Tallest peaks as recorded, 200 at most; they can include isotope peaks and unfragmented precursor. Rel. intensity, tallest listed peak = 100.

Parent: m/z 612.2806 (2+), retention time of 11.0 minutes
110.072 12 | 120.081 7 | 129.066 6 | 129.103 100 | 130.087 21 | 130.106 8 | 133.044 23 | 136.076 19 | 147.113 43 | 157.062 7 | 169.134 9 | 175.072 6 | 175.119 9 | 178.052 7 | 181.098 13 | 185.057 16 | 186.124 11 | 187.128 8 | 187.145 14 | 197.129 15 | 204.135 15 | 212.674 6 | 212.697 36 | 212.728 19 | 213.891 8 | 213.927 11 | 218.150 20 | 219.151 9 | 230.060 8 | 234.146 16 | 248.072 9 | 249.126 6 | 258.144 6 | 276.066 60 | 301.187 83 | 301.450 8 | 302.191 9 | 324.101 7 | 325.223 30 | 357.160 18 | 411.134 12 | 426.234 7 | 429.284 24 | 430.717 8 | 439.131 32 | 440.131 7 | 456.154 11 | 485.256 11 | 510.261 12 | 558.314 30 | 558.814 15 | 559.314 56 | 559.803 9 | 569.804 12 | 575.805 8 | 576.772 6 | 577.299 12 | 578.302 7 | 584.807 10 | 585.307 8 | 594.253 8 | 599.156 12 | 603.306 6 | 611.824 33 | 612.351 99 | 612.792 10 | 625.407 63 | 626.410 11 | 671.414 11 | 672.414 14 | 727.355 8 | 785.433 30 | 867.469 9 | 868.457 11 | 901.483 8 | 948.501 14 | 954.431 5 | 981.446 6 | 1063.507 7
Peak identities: 147.113 is y1, 204.135 is y2, 301.187 is y3, 429.284 is y4, 625.407 is y6, 785.433 is y7, 948.501 is y8, 1063.507 is y9, 276.066 is b2, 439.131 is b3, 599.156 is b4, 129.103 is y1-H2O, 130.087 is y1-NH3, 186.124 is y2-H2O, 133.044 is a1, 248.072 is a2, 411.134 is a3, 325.223 is int. PVK, 357.160 is int. C[Carbamidomethyl]PV, 485.256 is int. C[Carbamidomethyl]PVK, 136.076 is imm. Y, 130.106 is y1-H2O iso1, 302.191 is y3 iso1, 440.131 is b3 iso1, 626.410 is y6 iso1
Peptide candidates:
1) C[Carbamidomethyl]DYC[Carbamidomethyl]PVKPGK (very strong, 99%)
Calculated mass: 1222.5475 Da | Bonds covered: 8 of 9 | Protein match: Filamin-C isoform X1 (flnca, A0AC58IZ27) | Position in protein: 560-569 | Protein's organism: Danio rerio | Neutral mass: 1222.547 Da | Stretches of unproven order: P5-V6

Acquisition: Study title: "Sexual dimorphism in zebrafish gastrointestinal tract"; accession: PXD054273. Origin (species): Danio rerio. Sample conditions: material: gastrointestinal tract. The peptides result from digestion with trypsin. Fragmentation: HCD; instrument: Q Exactive HF.